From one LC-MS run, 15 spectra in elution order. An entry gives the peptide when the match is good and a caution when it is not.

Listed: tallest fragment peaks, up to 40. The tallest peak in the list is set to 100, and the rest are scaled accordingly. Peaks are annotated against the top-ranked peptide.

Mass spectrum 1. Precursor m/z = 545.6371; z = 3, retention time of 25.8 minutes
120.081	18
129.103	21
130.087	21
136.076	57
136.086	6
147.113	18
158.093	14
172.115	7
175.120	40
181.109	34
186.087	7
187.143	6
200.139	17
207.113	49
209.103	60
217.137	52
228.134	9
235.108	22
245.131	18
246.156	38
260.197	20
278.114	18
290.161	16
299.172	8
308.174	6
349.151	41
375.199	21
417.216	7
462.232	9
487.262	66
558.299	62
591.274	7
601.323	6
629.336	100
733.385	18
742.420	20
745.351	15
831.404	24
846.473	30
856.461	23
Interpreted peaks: 175.120 y1+ +R, 246.156 y2+ +A, 375.199 y3+ +E, 745.351 y7+, 209.103 b2+ +HA, 308.174 b3+ +V, 158.093 y1-NH3+, 290.161 b3-H2O+, 181.109 a2+
Top candidate: HAVSLILRPASDEAR (prob. 90%)
Mods: none; Matched intensity: 24%
Likely co-fragmented peptide: AYNLAAPASGR (2+), giving 235.108 b2+, 349.151 b3+, 487.262 y5+, 558.299 y6+, 629.336 y7+, 742.420 y8+, 856.461 y9+

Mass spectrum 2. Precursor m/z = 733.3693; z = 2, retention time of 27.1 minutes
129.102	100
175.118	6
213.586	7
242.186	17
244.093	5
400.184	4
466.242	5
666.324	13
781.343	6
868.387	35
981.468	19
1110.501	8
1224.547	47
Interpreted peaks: 175.118 y1+ +R, 466.242 y4+ +GYA, 666.324 y6+ +AE, 781.343 y7+ +D, 868.387 y8+ +S, 981.468 y9+ +L, 1110.501 y10+ +E, 1224.547 y11+ +N, 242.186 b2+ +LK, 244.093 NE internal
Top candidate: LKNELSDAEGYAR (prob. 99%)
Mods: none; Matched intensity: 59%

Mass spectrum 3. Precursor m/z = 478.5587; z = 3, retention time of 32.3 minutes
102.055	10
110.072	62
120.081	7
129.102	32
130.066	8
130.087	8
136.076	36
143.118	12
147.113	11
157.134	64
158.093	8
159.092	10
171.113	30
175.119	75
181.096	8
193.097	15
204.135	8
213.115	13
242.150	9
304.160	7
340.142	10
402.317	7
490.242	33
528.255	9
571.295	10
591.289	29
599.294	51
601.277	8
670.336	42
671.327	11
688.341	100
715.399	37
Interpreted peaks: 175.119 y1+ +R, 304.160 y2+ +E, 490.242 y3+ +W, 591.289 y4+ +T, 688.341 y5+ +P, 528.255 b5+, 599.294 b6+ +A, 158.093 y1-NH3+, 670.336 y5-H2O+, 340.142 b3-H2O+, 193.097 a2+, 571.295 a6+, 143.118 GL-CO internal, 171.113 GL internal, 242.150 GLA internal, 102.055 immonium E, 110.072 immonium H, 136.076 immonium Y, 159.092 immonium W
Top candidate: GYHGLAM[Oxidation]PTWER (prob. 99%)
Mods: oxidation on M7; Matched intensity: 72%

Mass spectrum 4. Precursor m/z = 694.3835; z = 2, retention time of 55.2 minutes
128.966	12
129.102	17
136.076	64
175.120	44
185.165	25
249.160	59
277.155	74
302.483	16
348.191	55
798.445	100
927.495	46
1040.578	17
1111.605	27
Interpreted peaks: 175.120 y1+ +R, 798.445 y7+, 927.495 y8+ +E, 1040.578 y9+ +I, 1111.605 y10+ +A, 277.155 b2+ +YL, 348.191 b3+ +A, 249.160 a2+, 136.076 immonium Y
Top candidate: YLAIEPQSPTLR (prob. 90%)
Mods: none; Matched intensity: 87%

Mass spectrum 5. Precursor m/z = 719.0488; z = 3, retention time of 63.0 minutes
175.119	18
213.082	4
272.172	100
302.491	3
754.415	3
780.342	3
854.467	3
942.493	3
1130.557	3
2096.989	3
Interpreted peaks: 175.119 y1+ +R, 272.172 y2+ +P, 854.467 y8+, 754.415 b7+, 942.493 b17++
Top candidate: RIGQIADFERDGSLLPDPR (prob. 60%)

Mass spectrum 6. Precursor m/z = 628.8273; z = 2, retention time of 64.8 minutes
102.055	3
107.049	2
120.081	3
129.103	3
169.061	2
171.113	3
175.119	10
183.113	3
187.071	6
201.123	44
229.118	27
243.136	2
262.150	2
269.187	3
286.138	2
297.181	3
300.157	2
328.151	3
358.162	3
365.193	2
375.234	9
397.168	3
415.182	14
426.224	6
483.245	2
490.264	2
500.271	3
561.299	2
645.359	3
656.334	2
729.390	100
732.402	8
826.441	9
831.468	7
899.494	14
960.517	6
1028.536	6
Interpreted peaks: 175.119 y1+ +R, 262.150 y2+ +S, 375.234 y3+ +L, 490.264 y4+ +D, 561.299 y5+ +A, 729.390 y7+ +PA, 899.494 y9+ +GL, 1028.536 y10+ +E, 229.118 b2+ +DL, 358.162 b3+ +E, 415.182 b4+ +G, 397.168 b4-H2O+, 201.123 a2+, 169.061 EG-H2O internal, 171.113 GL internal, 187.071 EG internal, 243.136 LE internal, 300.157 LEG internal, 102.055 immonium E
Top candidate: DLEGLPAADLSR (prob. 99%)
Mods: none; Matched intensity: 78%

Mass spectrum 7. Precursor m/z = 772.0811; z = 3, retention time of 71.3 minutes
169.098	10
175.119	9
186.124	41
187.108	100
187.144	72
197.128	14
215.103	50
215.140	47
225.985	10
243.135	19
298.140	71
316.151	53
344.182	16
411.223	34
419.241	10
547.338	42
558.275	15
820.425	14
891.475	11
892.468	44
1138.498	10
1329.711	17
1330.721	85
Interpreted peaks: 175.119 y1+ +R, 419.241 y3+ +PF, 547.338 y4+ +K, 820.425 y7+ +SAD, 891.475 y8+ +A, 1329.711 y12+, 215.103 b2+ +DV, 316.151 b3+ +T, 558.275 b5+ +IE, 298.140 b3-H2O+, 411.223 b4-H2O+, 187.108 a2+, 186.124 GK internal, 187.144 TI-CO internal, 197.128 TI-H2O internal, 215.140 TI internal, 243.135 IE internal, 344.182 TIE internal
Top candidate: DVTIEIEGKPDLLASADKPFR (prob. 90%)
Mods: none; Matched intensity: 80%

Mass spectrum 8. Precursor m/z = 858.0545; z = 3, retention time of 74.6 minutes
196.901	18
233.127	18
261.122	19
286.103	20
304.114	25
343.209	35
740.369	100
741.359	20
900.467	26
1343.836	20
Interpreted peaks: 343.209 y3+ +APR, 740.369 y7+, 304.114 b3+ +SES, 286.103 b3-H2O+, 233.127 PY-CO internal, 261.122 PY internal
Top candidate: SESMLQPPYYLTM[Oxidation]QM[Oxidation]PGQDAPR (prob. 40%); SESM[Oxidation]LQPPYYLTM[Oxidation]QMPGQDAPR (prob. 10%); SESM[Oxidation]LQPPYYLTMQM[Oxidation]PGQDAPR (prob. 10%)
The peaks do not settle the modification site.

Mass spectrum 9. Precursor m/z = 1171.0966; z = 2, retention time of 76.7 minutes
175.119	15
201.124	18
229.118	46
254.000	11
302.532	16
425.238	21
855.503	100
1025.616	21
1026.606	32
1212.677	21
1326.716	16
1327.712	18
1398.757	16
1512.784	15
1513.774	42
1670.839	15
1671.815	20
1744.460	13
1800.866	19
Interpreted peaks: 175.119 y1+ +R, 855.503 y8+, 1025.616 y10+ +GL, 1326.716 y13+ +DAD, 1512.784 y15+ +DA, 1670.839 y17+ +SA, 229.118 b2+ +VE, 425.238 b4-H2O+, 201.124 a2+, 1327.712 y13+ M+1
Top candidate: VEITVESADADADGLPVQSGIVR (prob. 90%)
Mods: none; Matched intensity: 60%

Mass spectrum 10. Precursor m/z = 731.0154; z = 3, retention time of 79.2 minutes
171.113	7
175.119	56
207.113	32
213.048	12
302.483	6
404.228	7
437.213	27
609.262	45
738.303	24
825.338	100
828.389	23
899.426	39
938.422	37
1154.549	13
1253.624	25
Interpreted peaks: 175.119 y1+ +R, 437.213 y3+ +FD, 609.262 y5+ +GD, 738.303 y6+ +E, 825.338 y7+ +S, 938.422 y8+ +I, 828.389 b7+, 899.426 b8+ +A, 1154.549 b11+ +PTG, 1253.624 b12+ +V, 207.113 a2+
Top candidate: SFIDDHLAPTGVISEGDFDR (prob. 90%)
Mods: none; Matched intensity: 93%

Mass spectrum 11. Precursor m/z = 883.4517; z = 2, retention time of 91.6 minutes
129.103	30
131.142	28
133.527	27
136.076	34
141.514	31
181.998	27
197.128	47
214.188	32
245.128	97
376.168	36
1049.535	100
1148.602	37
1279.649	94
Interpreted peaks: 1049.535 y9+, 1148.602 y10+ +V, 1279.649 y11+ +M, 245.128 PF internal, 376.168 PFM internal, 136.076 immonium Y
Top candidate: LEPFMVADVQLYQGR (prob. 60%)

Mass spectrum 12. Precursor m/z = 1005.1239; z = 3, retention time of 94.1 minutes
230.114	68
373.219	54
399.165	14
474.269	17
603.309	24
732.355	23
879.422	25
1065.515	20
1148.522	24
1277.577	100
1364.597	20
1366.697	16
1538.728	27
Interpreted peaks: 373.219 y3+ +PTR, 474.269 y4+ +T, 603.309 y5+ +E, 879.422 y7+ +FE, 1065.515 y8+ +W, 1277.577 y10+ +PD, 1364.597 y11+ +S, 230.114 b2+ +TQ, 732.355 b7+, 1148.522 b11+, 399.165 PDW internal
Top candidate: TQVQGAFESAEIVDSSSPDWFEETPTR (prob. 85%); TQVQGAFDSAEIIDSSSPDWFEETPTR (prob. 5%)
Different peptides fit this precursor.
Mods: none; Matched intensity: 90%

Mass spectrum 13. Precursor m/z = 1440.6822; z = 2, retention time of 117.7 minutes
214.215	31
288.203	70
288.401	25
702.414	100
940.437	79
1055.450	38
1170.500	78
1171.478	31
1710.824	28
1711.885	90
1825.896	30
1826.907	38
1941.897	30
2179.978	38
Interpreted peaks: 288.203 y2+ +LR, 702.414 y6+, 1825.896 y16+, 940.437 b8+, 1170.500 b10+ +DD, 1826.907 y16+ M+1
Top candidate: ERELPEADDDFAQIASEFDTIAELR (prob. 60%)

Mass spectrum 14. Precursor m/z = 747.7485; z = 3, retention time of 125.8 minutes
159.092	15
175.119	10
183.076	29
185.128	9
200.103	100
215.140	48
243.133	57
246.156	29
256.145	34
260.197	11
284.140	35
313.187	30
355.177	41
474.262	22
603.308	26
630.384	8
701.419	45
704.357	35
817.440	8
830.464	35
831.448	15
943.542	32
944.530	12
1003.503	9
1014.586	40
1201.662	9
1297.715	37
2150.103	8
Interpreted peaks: 260.197 y2+ +LK, 630.384 y5+ +QEL, 701.419 y6+ +A, 830.464 y7+ +E, 943.542 y8+ +L, 1014.586 y9+ +A, 1297.715 y11+ +PW, 200.103 b2+ +AQ, 313.187 b3+ +L, 831.448 b9+, 944.530 b10+ +L, 183.076 b2-NH3+, 185.128 AL internal, 215.140 LE-CO internal, 243.133 LE internal, 256.145 PW-CO internal, 284.140 PW internal, 355.177 PWA internal, 159.092 immonium W
Top candidate: AQLFASGVGLPWALEAQELLK (prob. 99%)
Mods: none; Matched intensity: 80%

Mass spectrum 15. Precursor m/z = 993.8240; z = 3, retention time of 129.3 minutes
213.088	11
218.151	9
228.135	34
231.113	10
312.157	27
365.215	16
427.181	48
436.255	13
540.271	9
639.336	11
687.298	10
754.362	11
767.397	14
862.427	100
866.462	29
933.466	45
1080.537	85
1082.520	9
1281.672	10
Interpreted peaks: 218.151 y2+ +AK, 365.215 y3+ +F, 436.255 y4+ +A, 862.427 y8+, 933.466 y9+ +A, 1080.537 y10+ +F, 228.135 b2+ +LN, 767.397 b7+, 866.462 b8+ +V, 1082.520 b10+ +DT, 213.088 PD internal, 312.157 PDV internal, 427.181 PDVD internal, 639.336 PDVDLV internal
Top candidate: LNPDVDLVDTLNGGEFTVFAPVDDAFAK (prob. 90%)
Mods: none; Matched intensity: 90%

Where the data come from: The sample was prepared from Microbacterium sp. Enzymatic digestion was performed using trypsin. Spectra from Q Exactive HF.